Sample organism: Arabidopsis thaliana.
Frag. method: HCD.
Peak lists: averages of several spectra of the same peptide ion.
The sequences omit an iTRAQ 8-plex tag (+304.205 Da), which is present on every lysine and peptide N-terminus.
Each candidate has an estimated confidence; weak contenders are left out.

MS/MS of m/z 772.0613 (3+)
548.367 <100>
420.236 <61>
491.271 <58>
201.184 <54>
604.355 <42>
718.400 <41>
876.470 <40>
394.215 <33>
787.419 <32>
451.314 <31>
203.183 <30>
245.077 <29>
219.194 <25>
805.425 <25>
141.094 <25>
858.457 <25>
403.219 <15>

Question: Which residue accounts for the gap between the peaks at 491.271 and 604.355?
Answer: Observed 113.084, residue mass 113.084, matched to leucine or isoleucine (L/I).

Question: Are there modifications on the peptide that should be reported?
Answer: None to report.

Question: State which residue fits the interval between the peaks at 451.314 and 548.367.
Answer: Gap: 97.053 | Match: proline (P) | Residue mass: 97.053

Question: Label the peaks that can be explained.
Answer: int(DE) at 245.077 | b1 at 420.236 | y1 at 451.314 | b2 at 491.271 | y2 at 548.367 | b3 at 604.355 | b4 at 718.400 | b5-H2O at 787.419 | b5 at 805.425 | b6-H2O at 858.457 | b6 at 876.470

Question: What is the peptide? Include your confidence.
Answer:
#1 DALNSAIDEEMSADPK (0.99)

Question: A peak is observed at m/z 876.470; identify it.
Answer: That peak, m/z 876.470, is b6: the first 6 residues (DALNSA), charge 1+.

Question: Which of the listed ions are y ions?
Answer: y1 and y2.

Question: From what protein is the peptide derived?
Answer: Pyruvate dehydrogenase E1 component subunit beta-1, mitochondrial (PDH2, Q38799), residues 40 to 55.

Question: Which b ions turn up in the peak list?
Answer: b1, b2, b3, b4, b5 and b6.